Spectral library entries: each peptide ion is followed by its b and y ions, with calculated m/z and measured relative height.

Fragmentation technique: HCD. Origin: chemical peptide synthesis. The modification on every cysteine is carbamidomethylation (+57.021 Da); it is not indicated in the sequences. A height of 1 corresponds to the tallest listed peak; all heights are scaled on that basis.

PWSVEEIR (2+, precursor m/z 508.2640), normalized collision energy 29
175.119|0.04 (y(1))
284.139|0.26 (b(2))
288.203|0.11 (y(2))
371.171|0.05 (b(3))
417.246|0.04 (y(3))
459.738|0.02 (y(7)^2+)
546.288|0.09 (y(4))
645.357|0.12 (y(5))
728.325|0.01 (b(6))
732.389|1.00 (y(6))
918.468|0.45 (y(7))

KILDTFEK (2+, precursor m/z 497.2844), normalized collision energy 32
147.113|0.20 (y(1))
242.186|0.06 (b(2))
276.155|0.17 (y(2))
355.270|0.04 (b(3))
423.224|0.15 (y(3))
424.232|0.01 (b(7)^2+)
470.297|0.04 (b(4))
524.271|0.32 (y(4))
571.345|0.04 (b(5))
639.298|0.24 (y(5))
718.413|0.05 (b(6))
752.383|1.00 (y(6))
847.456|0.05 (b(7))
865.467|0.52 (y(7))

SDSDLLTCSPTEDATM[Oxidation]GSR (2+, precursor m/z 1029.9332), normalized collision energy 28
175.119|0.03 (y(1))
203.066|0.05 (b(2))
262.151|0.03 (y(2))
290.098|0.02 (b(3))
319.172|0.12 (y(3))
405.125|0.30 (b(4))
466.208|0.07 (y(4))
518.209|0.53 (b(5))
540.735|0.01 (y(10)^2+)
567.255|0.11 (y(5))
631.293|0.45 (b(6))
638.293|0.15 (y(6))
664.266|0.03 (y(12)^2+)
714.790|0.07 (y(13)^2+)
732.341|0.23 (b(7))
753.320|0.15 (y(7))
771.332|0.12 (y(14)^2+)
827.874|0.06 (y(15)^2+)
882.362|0.08 (y(8))
892.372|0.13 (b(8))
979.404|0.14 (b(9))
983.410|0.04 (y(9))
1080.463|1.00 (y(10))
1167.495|0.72 (y(11))
1177.504|0.01 (b(11))
1306.547|0.01 (b(12))
1327.525|0.59 (y(12))
1428.573|0.87 (y(13))
1541.657|0.19 (y(14))

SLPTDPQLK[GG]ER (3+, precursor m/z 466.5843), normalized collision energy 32
175.119|0.26 (y(1))
201.123|0.24 (b(2))
304.162|0.17 (y(2))
330.195|0.04 (y(4)^2+)
442.751|0.46 (y(6)^2+)
500.265|0.03 (y(7)^2+)
546.299|0.34 (y(3))
599.315|0.30 (y(9)^2+)
659.383|0.35 (y(4))
787.442|0.13 (y(5))
884.495|1.00 (y(6))
999.522|0.25 (y(7))
1100.569|0.13 (y(8))

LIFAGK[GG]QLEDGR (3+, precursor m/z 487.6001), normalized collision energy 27
175.119|0.01 (y(1))
227.175|0.25 (b(2))
232.140|0.18 (y(2))
347.167|0.14 (y(3))
374.244|0.03 (b(3))
445.281|0.01 (b(4))
476.210|0.22 (y(4))
480.249|0.09 (y(7)^2+)
508.760|0.30 (y(8)^2+)
544.278|0.29 (y(9)^2+)
589.294|0.30 (y(5))
617.812|1.00 (y(10)^2+)
674.354|0.11 (y(11)^2+)
717.353|0.27 (y(6))
744.440|0.01 (b(6))
872.499|0.01 (b(7))
959.490|0.02 (y(7))
1016.512|0.14 (y(8))
1087.549|0.04 (y(9))

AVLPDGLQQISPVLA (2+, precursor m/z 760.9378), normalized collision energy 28
171.113|0.49 (b(2))
203.139|1.00 (y(2))
284.197|0.53 (b(3))
302.207|0.03 (y(3))
381.250|0.03 (b(4))
399.260|0.85 (y(4))
486.292|0.43 (y(5))
496.277|0.05 (b(5))
553.298|0.25 (b(6))
599.376|0.03 (y(6))
666.382|0.16 (b(7))
727.435|0.06 (y(7))
794.441|0.19 (b(8))
855.493|0.04 (y(8))
922.499|0.32 (b(9))
1035.583|0.85 (b(10))
1122.615|0.64 (b(11))
1219.668|0.04 (b(12))
1237.679|0.22 (y(12))
1318.737|0.44 (b(13))

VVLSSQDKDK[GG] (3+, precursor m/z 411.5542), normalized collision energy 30
199.144|0.93 (b(2))
261.156|0.17 (y(1))
312.228|0.05 (b(3))
374.185|0.05 (y(5)^2+)
376.183|0.14 (y(2))
417.701|0.12 (y(6)^2+)
504.278|0.29 (y(3))
517.759|0.05 (y(8)^2+)
619.305|0.56 (y(4))
747.363|0.17 (y(5))
834.395|0.68 (y(6))
921.427|1.00 (y(7))

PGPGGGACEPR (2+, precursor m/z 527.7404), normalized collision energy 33
155.081|0.21 (b(2))
175.119|0.04 (y(1))
252.134|0.02 (b(3))
272.172|0.28 (y(2))
309.156|0.04 (b(4))
366.177|0.03 (b(5))
401.214|0.02 (y(3))
423.199|0.01 (b(6))
450.703|1.00 (y(9)^2+)
479.214|0.31 (y(10)^2+)
494.236|0.02 (b(7))
561.245|0.06 (y(4))
632.282|0.04 (y(5))
689.304|0.09 (y(6))
746.325|0.16 (y(7))
783.309|0.06 (b(9))
803.346|0.35 (y(8))
900.399|0.14 (y(9))
957.421|0.25 (y(10))